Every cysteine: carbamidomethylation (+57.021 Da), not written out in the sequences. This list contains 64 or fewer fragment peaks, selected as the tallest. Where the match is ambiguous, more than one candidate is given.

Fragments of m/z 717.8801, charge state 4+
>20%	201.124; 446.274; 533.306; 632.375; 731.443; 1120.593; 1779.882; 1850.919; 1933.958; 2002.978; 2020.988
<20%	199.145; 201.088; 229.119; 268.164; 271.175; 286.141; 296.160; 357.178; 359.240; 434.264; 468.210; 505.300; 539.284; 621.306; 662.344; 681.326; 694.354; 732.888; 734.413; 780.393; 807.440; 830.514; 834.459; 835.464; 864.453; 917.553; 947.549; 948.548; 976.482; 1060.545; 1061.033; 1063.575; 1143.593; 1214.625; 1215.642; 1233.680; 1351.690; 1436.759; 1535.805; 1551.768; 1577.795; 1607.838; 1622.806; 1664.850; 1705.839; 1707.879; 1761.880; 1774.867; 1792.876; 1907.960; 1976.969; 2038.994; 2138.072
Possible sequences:
#1 DLGATVHIGHAAAHLAEDATSVVVSSAIR (high, 99%)
Chemical formula: C123H202N38O41 | Monoisotopic mass: 2867.4890 Da | Explained intensity: 67% | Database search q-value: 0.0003 | Organism: Streptomyces rimosus | Neutral mass: 2867.491 Da
Fragment assignments:
| m/z | ion |
|---|---|
| 632.375 | y6 |
| 533.306 | y5 |
| 2020.988 | b21-H2O |
| 731.443 | y7 |
| 1779.882 | b18 |
| 1850.919 | b19 |
| 1933.958 | b20-H2O |
| 201.124 | a2 |
| 446.274 | y4 |
| 1664.850 | b17 |
| 286.141 | b3 |
| 1351.690 | b14 |
| 1060.545 | b22-H2O 2+ |
| 1535.805 | b16 |
| 2038.994 | b21 |
| 976.482 | b20 2+ |
| 201.088 | internal AE |
| 732.888 | b15 2+ |
| 917.553 | y9 |
| 830.514 | y8 |
| 229.119 | b2 |
| 864.453 | b9 |
| 694.354 | b7 |
| 807.440 | b8 |
| 2138.072 | b22 |
| 1143.593 | b12 |
| 271.175 | y2-NH3 |
| 199.145 | internal VV |
| 1761.880 | b18-H2O |
| 1214.625 | b13 |
| 539.284 | b6-H2O |
| 359.240 | y3 |
| 357.178 | b4 |

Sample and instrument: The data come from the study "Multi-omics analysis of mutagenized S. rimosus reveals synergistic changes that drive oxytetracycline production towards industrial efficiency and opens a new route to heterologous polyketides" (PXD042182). Taxon: Streptomyces rimosus subsp. rimosus. The sample: material: cells. Protease for the digest: trypsin. Acquisition instrument: Q Exactive HF. Charge deconvolution was applied to those fragments whose charge was readable.